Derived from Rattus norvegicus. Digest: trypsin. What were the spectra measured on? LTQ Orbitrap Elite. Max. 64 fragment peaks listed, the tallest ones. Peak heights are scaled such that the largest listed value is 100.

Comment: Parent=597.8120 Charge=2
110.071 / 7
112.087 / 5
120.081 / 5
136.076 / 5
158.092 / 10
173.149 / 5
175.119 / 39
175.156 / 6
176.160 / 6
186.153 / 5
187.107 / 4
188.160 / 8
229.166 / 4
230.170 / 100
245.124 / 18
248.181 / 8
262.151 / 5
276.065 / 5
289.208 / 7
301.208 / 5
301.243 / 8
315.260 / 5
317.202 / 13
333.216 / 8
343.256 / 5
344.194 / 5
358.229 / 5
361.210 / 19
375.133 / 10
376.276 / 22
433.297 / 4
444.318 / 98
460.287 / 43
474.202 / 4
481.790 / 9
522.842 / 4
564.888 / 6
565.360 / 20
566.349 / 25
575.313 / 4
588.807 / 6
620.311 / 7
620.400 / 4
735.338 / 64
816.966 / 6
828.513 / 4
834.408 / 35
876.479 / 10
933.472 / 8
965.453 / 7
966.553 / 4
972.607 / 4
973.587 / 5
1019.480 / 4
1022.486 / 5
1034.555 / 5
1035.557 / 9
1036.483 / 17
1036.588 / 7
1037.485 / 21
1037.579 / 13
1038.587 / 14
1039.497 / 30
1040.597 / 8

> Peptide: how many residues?
8 residues long.

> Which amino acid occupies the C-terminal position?
Arginine, R.

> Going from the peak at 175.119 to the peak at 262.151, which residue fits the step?
That is a gap of 87.032, so it matches serine (S) (residue mass 87.032).

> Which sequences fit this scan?
[TMT6plex]-MVC[Carbamidomethyl]DVVSR
Probability: 0.98

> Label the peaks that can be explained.
112.087  immonium R-NH3
158.092  y1-NH3
175.119  y1
230.170  intact tag
245.124  y2-NH3
262.151  y2
333.216  a1
344.194  y3-NH3
361.210  b1
375.133  int VC[Carbamidomethyl]D
474.202  int VC[Carbamidomethyl]DV
575.313  y5
588.807  prec-H2O++
620.311  b3
735.338  b4
834.408  b5
933.472  b6

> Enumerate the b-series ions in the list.
b1, b3, b4, b5 and b6.

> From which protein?
Guanine nucleotide-binding protein G(o) subunit alpha (Gnao1, P59215), residues 106 to 113.